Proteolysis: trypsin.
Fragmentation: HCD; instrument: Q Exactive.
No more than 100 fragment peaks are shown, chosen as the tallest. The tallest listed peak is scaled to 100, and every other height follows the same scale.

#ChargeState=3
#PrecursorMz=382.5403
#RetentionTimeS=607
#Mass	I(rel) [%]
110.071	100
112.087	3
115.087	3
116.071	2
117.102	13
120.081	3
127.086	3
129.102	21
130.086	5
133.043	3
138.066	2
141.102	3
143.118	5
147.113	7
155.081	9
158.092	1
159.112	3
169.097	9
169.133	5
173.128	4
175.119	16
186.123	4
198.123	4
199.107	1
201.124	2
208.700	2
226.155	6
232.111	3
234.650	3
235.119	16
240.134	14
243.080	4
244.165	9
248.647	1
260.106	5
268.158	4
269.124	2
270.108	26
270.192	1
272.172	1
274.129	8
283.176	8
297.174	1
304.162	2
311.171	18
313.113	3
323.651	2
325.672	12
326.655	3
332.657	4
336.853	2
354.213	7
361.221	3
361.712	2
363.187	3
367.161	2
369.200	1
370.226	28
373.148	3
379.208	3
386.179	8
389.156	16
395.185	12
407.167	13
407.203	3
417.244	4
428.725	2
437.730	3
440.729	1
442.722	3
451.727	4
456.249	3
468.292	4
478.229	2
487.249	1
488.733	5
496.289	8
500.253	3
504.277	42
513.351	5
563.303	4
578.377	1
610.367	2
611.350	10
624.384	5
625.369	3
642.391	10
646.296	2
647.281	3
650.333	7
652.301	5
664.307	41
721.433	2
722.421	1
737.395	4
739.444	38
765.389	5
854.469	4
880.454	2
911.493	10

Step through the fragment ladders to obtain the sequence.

The precursor appears at m/z 382.5403 with charge 3+; its neutral mass is 1144.599 Da.

Stepping through the y ions from the C-terminus, beginning from water plus a proton (19.018):
y1 147.113: +128.095 = K
y2 244.165: +97.052 = P
y4 513.351: +269.186 = a gap, perhaps L/I + R
y5 642.391: +129.040 = E
y6 739.444: +97.053 = P
y7 854.469: +115.025 = D
y8 911.493: +57.024 = G
Last y ion to MH+: 234.11 = a gap, perhaps A + Y, or F + S, or H + P

Here is the b series, read from the N-terminus and starting from a proton (1.007):
b2 235.119: +234.112 = a gap, perhaps A + Y, or F + S, or H + P
b4 407.167: +172.048 = a gap, perhaps D + G

The steps fix [gap 234.112]GDPE[gap 269.186]PK, where a mass stands for residues that they leave open.

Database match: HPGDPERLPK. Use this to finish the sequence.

234.112: HP, 234.112 by calculation
269.186: RL, 269.185 by calculation
Its calculated mass is 1144.599 Da, and the precursor gives 1144.599.

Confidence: confident
Assignments:
H immonium	110.071
y6+	739.444
y6++	370.226
internal-PGD	270.108
y1-H2O+	129.102
b4-H2O+	389.156
b2+	235.119
b4+	407.167
b7++	395.185
y5+	642.391
y8+	911.493
y2+	244.165
internal-PG	155.081
internal-PERL	496.289
b7-H2O++	386.179
b3-H2O+	274.129
y1+	147.113
y2-H2O+	226.155
y1-NH3+	130.086
internal-PGDPER	652.301
y4+	513.351
y5-H2O+	624.384
b8++	451.727
y7+	854.469
R-NH3 immonium	112.087
y5-NH3+	625.369
internal-PG-CO	127.086
b9++	500.253
b8-H2O++	442.722
y6-H2O++	361.221
y8++	456.249
y6-NH3++	361.712
internal-PGDP	367.161
y6-H2O+	721.433
y9+++	336.853
internal-RL	270.192
y6-NH3+	722.421